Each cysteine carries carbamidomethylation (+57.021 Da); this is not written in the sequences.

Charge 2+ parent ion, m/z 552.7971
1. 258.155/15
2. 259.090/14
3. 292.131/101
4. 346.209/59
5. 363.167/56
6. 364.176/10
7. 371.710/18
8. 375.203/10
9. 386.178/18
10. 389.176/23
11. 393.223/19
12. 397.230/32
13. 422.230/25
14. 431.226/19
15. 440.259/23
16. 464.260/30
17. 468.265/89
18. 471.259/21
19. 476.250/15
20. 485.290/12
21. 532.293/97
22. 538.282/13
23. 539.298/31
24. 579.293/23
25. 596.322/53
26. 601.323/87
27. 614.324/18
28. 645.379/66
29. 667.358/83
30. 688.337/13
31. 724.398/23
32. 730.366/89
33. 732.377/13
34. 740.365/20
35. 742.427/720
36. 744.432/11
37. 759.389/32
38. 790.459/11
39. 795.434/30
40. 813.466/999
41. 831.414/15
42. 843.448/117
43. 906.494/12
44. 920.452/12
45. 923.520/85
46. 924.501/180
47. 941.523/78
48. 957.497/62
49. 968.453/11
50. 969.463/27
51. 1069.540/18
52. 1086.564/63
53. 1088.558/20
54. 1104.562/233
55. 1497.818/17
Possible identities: {"YQAPLWAQK": 0.99}
Mods: none
Elemental formula: C53H77N13O13
Monoisotopic mass: 1103.5764 Da
Error: +3.0 ppm
Cleavages seen: 6 of 8
Observed mass: 1103.580 Da
Stretches of unproven order: A7-K9
Annotation:
1. 258.155/15 = none
2. 259.090/14 = none
3. 292.131/101 = b2
4. 346.209/59 = y3
5. 363.167/56 = b3
6. 364.176/10 = none
7. 371.710/18 = y6++
8. 375.203/10 = none
9. 386.178/18 = none
10. 389.176/23 = none
11. 393.223/19 = none
12. 397.230/32 = none
13. 422.230/25 = none
14. 431.226/19 = none
15. 440.259/23 = none
16. 464.260/30 = none
17. 468.265/89 = internal-APLW
18. 471.259/21 = y8++
19. 476.250/15 = none
20. 485.290/12 = none
21. 532.293/97 = y4
22. 538.282/13 = none
23. 539.298/31 = none
24. 579.293/23 = none
25. 596.322/53 = internal-PLWAQ
26. 601.323/87 = none
27. 614.324/18 = none
28. 645.379/66 = y5
29. 667.358/83 = none
30. 688.337/13 = none
31. 724.398/23 = none
32. 730.366/89 = none
33. 732.377/13 = none
34. 740.365/20 = none
35. 742.427/720 = y6
36. 744.432/11 = none
37. 759.389/32 = b6
38. 790.459/11 = none
39. 795.434/30 = none
40. 813.466/999 = y7
41. 831.414/15 = none
42. 843.448/117 = none
43. 906.494/12 = none
44. 920.452/12 = none
45. 923.520/85 = none
46. 924.501/180 = y8-NH3
47. 941.523/78 = y8
48. 957.497/62 = none
49. 968.453/11 = none
50. 969.463/27 = none
51. 1069.540/18 = none
52. 1086.564/63 = none
53. 1088.558/20 = none
54. 1104.562/233 = none
55. 1497.818/17 = none

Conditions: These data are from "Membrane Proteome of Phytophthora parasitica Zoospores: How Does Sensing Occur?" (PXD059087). In terms of species, the sample is from Phytophthora nicotianae. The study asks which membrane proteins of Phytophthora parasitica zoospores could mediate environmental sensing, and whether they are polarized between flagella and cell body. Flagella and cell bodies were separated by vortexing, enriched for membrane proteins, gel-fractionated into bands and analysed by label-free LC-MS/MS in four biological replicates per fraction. The sample: material: zoospore flagella membrane fraction; time: zoospore stage; medium: V8 liquid medium, then 2% water agar for 7 days, zoospores released in water; extract: membrane-enriched (Mem-PER), SDS-PAGE gel band in-gel tryptic digest. Protease for the digest: trypsin. Note that the instrument was timsTOF Pro.